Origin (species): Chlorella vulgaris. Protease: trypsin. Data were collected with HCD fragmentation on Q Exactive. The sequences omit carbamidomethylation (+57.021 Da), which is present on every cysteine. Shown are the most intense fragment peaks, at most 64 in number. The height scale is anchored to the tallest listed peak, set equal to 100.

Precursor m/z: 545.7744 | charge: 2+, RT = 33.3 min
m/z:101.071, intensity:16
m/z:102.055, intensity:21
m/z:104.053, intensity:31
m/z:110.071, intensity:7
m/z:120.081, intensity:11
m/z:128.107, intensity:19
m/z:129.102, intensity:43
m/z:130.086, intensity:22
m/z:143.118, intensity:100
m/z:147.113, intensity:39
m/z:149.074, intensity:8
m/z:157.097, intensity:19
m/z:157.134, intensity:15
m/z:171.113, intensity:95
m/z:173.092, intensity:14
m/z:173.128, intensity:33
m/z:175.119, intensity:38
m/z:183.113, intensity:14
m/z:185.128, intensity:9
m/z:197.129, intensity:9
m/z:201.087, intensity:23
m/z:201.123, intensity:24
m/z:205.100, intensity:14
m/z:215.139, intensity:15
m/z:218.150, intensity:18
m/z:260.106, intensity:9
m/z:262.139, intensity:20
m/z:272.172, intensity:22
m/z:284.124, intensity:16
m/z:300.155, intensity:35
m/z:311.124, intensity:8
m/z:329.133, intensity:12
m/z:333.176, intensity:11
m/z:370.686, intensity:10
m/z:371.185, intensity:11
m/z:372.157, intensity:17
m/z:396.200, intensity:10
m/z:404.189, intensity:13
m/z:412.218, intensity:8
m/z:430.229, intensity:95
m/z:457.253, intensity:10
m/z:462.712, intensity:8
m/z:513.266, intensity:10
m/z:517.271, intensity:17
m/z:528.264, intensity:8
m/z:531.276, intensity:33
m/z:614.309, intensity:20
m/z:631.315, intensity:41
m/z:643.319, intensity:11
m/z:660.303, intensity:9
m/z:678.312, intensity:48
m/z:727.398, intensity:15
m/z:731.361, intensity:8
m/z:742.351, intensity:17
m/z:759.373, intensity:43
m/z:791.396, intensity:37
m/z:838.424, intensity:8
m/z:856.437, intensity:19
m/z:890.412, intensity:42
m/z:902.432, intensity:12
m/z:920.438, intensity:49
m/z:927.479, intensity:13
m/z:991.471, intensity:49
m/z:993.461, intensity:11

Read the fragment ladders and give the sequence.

The precursor is at m/z 545.7744, its charge is 2+, and its neutral mass is 1089.534 Da.

y-ion ladder, read starting at the C-terminus, from H2O plus a proton (19.018):
y1 147.113: +128.095 = K
y2 262.139: +115.026 = D
y3 333.176: +71.037 = A
y4 430.229: +97.053 = P
y5 531.276: +101.047 = T
y6 678.312: +147.036 = M(+15.99)
y7 791.396: +113.084 = L/I
y8 920.438: +129.042 = E
y9 991.471: +71.033 = A
Mass difference, last y ion to MH+: 99.07 = V

The b ions, taken from the N-terminus, build up from a proton (1.007):
b2 171.113: +170.106 = a mass that would fit A + V, or G + L/I
b3 300.155: +129.042 = E

The peptide in the match is VAEIM(+15.99)TPADK, at 1089.538 Da by calculation. The mass differences alone cannot distinguish L from I.

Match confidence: 99%
Peak labels: y1 (147.113), y2 (262.139), y3 (333.176), y4 (430.229), y5 (531.276), y6 (678.312), y7 (791.396), y7²⁺ (396.200), y8 (920.438), y9 (991.471), b2 (171.113), b3 (300.155), y1-H2O (129.102), y1-NH3 (130.086), y4-H2O (412.218), y5-H2O (513.266), y6-CH4SO (614.309), y6-H2O (660.303), y7-CH4SO (727.398), y8-CH4SO (856.437), y8-H2O (902.432), y9-CH4SO (927.479), a2 (143.118), internal AE-CO (173.092), internal AE (201.087), internal PAD (284.124), imm. E (102.055), imm. M (104.053)